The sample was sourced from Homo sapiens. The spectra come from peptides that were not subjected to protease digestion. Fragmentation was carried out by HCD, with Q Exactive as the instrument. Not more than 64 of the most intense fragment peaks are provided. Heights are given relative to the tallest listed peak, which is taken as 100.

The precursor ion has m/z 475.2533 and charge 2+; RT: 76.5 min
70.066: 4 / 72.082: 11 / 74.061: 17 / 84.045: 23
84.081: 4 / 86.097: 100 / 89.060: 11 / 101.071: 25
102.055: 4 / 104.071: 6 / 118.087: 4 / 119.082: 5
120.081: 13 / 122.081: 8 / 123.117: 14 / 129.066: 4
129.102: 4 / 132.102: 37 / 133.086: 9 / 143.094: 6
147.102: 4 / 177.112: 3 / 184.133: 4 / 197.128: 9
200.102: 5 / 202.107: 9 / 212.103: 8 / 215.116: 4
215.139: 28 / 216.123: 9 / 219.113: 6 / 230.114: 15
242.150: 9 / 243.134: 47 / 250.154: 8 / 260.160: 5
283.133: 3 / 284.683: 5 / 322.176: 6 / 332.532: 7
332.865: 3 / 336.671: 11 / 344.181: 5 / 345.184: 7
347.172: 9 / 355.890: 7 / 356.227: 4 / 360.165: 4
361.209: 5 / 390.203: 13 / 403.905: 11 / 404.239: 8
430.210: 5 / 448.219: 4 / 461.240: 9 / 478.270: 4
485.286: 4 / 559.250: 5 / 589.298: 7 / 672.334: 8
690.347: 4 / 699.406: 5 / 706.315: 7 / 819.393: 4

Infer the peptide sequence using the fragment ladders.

For precursor m/z 475.2533 and charge 2+: neutral mass 948.492 Da.

y ions, from the C-terminus, starting at water plus a proton (19.018):
y1 132.102: +113.084 = L/I
y2 260.160: +128.058 = Q
y3 361.209: +101.049 = T
Intact peptide (MH+) less the final y ion: 588.29 = a gap, left open

Reading the b ions from the N-terminus, with a proton (1.007) as the start:
b2 243.134: +242.127 = tentatively E + L/I, or K + N, order unknown
b3 390.203: +147.069 = F
b4 461.240: +71.037 = A
b5 589.298: +128.058 = Q
b6 690.347: +101.049 = T
MH+ minus water minus the last b ion: 241.14 = tentatively L/I + Q, order unknown

Combined: [gap 242.127]FAQTQL. These steps give only the mass of each gap. Read L as L or I.

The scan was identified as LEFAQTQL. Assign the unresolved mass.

242.127: LE, 242.127 by calculation
Peptide mass: 948.492 Da (calculated).

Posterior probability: 0.99
Assigned peaks:
imm(T) 74.06
imm(E-18) 84.05
imm(L/I) 86.10
imm(Q) 101.07
imm(E) 102.06
imm(F) 120.08
y1 132.10
int(AQ) 200.10
int(QT-18) 212.10
a2 215.14
int(FA) 219.11
int(QT) 230.11
y2-18 242.15
b2 243.13
y2 260.16
y3-17 344.18
int(FAQ) 347.17
y3 361.21
b3 390.20
int(FAQT) 448.22
b4 461.24
b5 589.30
b6-18 672.33
b6 690.35
y7-17 819.39